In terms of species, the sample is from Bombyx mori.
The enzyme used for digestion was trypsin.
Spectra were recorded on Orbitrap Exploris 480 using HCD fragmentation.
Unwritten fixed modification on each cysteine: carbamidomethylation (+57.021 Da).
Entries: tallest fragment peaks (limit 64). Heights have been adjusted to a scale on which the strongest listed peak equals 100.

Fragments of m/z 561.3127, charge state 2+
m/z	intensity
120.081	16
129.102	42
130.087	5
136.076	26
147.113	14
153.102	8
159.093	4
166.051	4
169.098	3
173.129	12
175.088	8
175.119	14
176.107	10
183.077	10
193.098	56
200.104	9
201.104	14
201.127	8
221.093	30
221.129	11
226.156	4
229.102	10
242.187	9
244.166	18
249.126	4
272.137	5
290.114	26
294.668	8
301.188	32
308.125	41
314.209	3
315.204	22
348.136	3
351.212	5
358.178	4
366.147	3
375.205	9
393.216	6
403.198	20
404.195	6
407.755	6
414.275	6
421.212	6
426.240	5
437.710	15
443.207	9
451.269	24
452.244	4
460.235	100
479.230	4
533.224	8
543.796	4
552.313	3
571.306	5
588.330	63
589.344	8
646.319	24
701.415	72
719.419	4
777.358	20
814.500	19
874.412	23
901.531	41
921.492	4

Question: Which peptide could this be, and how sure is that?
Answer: GYSLLKPMGR (0.99)

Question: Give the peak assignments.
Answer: 460.24 = y4, 701.42 = y6, 588.33 = y5, 193.10 = a2, 308.13 = b3, 901.53 = y8, 221.09 = b2, 290.11 = b3-H2O, 136.08 = imm(Y), 451.27 = y8++, 403.20 = b4-H2O, 814.50 = y7, 201.10 = internal-PM-CO, 175.12 = y1, 229.10 = internal-PM, 443.21 = y4-NH3, 242.19 = internal-LK, 294.67 = y5++, 393.22 = a4, 421.21 = b4, 407.76 = y7++, 351.21 = y6++, 571.31 = y5-NH3, 226.16 = internal-KP, 314.21 = internal-SLL

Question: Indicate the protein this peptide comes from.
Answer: Enoyl reductase (ER) domain-containing protein (100101183, A0A8R2C9J6), residues 271 to 280.

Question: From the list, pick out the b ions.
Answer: b2, b3 and b4.

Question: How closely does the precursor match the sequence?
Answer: theoretical_mz=561.3104; error=+4.1 ppm.